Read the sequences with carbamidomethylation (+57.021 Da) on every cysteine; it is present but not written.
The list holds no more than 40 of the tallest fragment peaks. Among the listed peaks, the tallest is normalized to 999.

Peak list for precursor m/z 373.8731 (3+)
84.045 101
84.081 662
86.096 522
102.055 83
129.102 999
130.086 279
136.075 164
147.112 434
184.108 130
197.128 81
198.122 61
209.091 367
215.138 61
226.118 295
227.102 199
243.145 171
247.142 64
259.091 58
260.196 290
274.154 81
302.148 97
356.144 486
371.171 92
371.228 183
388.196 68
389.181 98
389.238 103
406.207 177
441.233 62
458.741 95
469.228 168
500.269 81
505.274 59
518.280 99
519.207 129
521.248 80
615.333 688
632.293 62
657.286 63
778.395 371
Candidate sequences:
1. VNKYPEEIK - very strong, 99%
Calculated monoisotopic mass: 1118.5972 Da | Precursor error: +0.3 ppm | Intensity explained: 73% | Backbone bonds with an ion: 6 of 8 | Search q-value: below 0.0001 | Protein match: ATPeF0D (MEDL_6716, A0A8S3Q7P2) | Position in protein: 42-50 | Order taken from the database: V1-K3
Matched peaks: 84.045 imm(E-H2O), 84.081 imm(K-NH3), 86.096 imm(L/I), 102.055 imm(E), 129.102 y1-H2O, 130.086 y1-NH3, 136.075 imm(Y), 147.112 y1, 260.196 y2, 356.144 internal PEE, 371.228 y3-H2O, 389.238 y3, 406.207 internal NKY, 469.228 internal PEEI, 500.269 y4-H2O, 505.274 b4, 518.280 y4, 519.207 internal YPEE, 615.333 y5, 778.395 y6

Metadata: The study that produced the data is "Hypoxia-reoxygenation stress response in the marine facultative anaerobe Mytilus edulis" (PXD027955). Source species: Mytilus edulis. Conditions of this sample: material: digestive gland mitochondria; extract: phosphoprotein enrichment; treatment: normoxic control. Proteolysis: trypsin. For these measurements the instrument was Q Exactive.